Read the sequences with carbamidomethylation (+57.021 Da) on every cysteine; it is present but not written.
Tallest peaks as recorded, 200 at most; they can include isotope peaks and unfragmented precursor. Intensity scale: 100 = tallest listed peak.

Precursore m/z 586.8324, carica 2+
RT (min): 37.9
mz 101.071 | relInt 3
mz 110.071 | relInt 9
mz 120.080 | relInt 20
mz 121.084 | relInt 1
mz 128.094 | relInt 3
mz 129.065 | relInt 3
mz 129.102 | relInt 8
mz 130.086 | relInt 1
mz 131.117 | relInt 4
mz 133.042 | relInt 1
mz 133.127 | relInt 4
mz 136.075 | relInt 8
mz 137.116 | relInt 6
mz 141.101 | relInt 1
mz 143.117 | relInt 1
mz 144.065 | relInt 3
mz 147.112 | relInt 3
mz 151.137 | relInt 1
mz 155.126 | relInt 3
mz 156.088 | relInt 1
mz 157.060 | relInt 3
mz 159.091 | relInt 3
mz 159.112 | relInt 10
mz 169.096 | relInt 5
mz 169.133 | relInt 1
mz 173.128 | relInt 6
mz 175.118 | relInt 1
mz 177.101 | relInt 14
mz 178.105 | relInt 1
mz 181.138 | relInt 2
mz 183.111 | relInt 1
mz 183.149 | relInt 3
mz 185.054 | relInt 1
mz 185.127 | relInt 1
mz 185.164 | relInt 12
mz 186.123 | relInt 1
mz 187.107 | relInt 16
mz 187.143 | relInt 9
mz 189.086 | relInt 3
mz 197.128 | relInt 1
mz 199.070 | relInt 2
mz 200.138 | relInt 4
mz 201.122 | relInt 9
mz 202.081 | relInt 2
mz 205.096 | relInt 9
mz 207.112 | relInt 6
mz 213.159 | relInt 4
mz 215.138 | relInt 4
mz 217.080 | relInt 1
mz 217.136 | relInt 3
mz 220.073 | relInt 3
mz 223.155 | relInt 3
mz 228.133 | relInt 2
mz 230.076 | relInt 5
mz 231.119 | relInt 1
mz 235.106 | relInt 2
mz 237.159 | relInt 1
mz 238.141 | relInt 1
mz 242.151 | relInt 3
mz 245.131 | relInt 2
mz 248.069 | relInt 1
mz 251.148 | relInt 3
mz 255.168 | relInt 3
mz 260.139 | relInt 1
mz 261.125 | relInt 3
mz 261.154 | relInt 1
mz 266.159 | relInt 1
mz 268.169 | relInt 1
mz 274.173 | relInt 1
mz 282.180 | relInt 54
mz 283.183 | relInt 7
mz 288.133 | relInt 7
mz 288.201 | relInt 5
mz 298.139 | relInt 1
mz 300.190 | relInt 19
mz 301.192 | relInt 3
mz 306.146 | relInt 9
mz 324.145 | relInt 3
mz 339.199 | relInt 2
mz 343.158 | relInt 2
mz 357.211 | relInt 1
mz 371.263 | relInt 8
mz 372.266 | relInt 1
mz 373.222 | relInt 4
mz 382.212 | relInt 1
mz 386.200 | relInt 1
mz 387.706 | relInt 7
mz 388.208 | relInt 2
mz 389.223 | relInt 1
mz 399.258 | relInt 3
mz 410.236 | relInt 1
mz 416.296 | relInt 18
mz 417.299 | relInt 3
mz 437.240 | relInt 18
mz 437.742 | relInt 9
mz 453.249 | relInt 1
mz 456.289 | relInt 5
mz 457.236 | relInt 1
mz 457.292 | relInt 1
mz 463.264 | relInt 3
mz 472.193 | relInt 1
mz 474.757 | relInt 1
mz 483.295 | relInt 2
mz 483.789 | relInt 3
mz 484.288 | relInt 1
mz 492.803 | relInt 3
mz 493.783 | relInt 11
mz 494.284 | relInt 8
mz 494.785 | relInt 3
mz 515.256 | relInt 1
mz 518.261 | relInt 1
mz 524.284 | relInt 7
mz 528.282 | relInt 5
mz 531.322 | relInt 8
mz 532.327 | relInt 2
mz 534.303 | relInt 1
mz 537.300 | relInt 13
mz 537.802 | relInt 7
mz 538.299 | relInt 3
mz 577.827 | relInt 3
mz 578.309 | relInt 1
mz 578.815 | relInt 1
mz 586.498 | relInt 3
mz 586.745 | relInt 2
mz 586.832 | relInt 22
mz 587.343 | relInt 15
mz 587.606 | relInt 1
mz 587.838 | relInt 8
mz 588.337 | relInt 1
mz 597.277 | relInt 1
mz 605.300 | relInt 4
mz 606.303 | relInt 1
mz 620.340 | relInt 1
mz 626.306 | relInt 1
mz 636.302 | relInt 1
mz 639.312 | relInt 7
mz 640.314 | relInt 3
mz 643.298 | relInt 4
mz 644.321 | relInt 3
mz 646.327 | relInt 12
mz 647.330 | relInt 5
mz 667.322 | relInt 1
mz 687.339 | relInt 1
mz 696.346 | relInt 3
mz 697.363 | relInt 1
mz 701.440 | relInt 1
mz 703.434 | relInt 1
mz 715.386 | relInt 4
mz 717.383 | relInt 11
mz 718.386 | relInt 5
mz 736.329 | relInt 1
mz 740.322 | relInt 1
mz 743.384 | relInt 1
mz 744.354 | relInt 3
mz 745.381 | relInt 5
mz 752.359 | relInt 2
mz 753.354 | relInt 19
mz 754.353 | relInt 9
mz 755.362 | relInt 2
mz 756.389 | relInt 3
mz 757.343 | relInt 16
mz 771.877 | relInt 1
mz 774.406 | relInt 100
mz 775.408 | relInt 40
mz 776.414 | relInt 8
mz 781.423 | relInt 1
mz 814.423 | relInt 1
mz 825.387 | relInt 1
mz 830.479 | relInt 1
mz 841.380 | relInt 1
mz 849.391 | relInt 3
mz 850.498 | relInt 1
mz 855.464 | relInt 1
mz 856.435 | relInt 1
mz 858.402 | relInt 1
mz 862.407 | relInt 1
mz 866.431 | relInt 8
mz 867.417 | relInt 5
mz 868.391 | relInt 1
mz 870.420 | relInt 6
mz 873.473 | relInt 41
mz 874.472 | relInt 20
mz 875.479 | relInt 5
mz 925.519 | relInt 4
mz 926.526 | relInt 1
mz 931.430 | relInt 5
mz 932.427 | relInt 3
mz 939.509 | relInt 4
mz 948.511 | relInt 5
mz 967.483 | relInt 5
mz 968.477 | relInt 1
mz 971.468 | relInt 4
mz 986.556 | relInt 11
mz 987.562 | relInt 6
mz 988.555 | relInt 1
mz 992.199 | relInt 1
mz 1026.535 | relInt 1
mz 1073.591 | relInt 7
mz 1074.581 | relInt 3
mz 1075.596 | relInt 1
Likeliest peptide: VSLVGADDLRK, 99%
Molecular formula: C50H89N15O17
Precursor error: -5.0 ppm
Share of listed intensity explained: 55%
Taxon: Homo sapiens
Fragment annotation:
ion	m/z
y1 +K	147.11
y3 +LR	416.30
y4 +D	531.32
y6 +AD	717.38
y7 +G	774.41
y7++	387.71
y8 +V	873.47
y8++	437.24
y9 +L	986.56
y9++	493.78
y10 +S	1073.59
y10++	537.30
b2 +VS	187.11
b3 +L	300.19
b4 +V	399.26
y1-H2O	129.10
y1-NH3	130.09
y7-H2O	756.39
y8-H2O	855.46
b2-H2O	169.10
b3-H2O	282.18
a2	159.11
a4	371.26
parent-H2O++	577.83
parent++	586.83
GA-CO internal	101.07
GA internal	129.07
SL-CO internal	173.13
SL-H2O internal	183.11
LV-CO internal	185.16
SL internal	201.12
LV internal	213.16
VGA internal	228.13
VGAD internal	343.16
SLVG internal	357.21
b3-H2O iso1	283.18
b3 iso1	301.19
a4 iso1	372.27
y7++ iso1	388.21
y3 iso1	417.30
y8++ iso1	437.74
y9++ iso1	494.28
y9++ iso2	494.79
y4 iso1	532.33
y10++ iso1	537.80
y10++ iso2	538.30
y6 iso1	718.39
y7 iso1	775.41
y7 iso2	776.41
y8 iso1	874.47
y8 iso2	875.48
y9 iso1	987.56

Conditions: Taxonomy: Homo sapiens. Experimental condition: extract: whole proteome; method: triplex SILAC (light/medium/heavy), basic reversed-phase fractionation, Q Exactive; silac mix: light lenalidomide 1 uM, medium lenalidomide 10 uM, heavy DMSO; fraction: 23. Proteins were subjected to digestion with trypsin. Fragment ions were generated by HCD.